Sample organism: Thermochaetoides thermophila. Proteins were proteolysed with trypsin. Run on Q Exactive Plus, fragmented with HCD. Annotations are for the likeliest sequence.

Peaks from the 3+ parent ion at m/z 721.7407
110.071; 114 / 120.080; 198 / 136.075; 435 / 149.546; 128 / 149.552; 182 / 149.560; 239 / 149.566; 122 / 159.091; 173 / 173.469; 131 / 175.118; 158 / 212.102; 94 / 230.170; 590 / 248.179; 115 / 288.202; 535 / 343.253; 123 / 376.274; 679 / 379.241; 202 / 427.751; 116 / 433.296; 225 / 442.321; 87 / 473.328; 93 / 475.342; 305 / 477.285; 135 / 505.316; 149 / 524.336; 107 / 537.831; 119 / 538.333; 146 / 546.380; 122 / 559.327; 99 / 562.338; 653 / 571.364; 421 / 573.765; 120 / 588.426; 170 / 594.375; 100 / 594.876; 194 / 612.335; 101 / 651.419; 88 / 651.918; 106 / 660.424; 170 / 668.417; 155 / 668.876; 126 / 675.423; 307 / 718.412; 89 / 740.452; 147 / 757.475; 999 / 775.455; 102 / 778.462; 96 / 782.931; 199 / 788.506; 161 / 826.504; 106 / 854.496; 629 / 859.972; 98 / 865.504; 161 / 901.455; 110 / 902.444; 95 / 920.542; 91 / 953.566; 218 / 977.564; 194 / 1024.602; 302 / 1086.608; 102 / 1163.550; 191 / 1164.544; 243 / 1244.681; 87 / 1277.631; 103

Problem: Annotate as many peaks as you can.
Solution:
| m/z | ion |
|---|---|
| 376.274 | y1 |
| 562.338 | y3 |
| 230.170 | tag ion |
| 675.423 | y4 |
| 1164.544 | b8 M+1 |
| 120.080 | imm(F) |
| 1163.550 | b8 |
| 788.506 | y5 |
| 505.316 | y2 |
| 901.455 | b6 |
| 559.327 | b3 |

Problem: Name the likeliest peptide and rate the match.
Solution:
#1 (tmt)-SLENNNFDLVILGEK(tmt) (0.98)

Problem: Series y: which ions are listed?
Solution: y1, y2, y3, y4 and y5.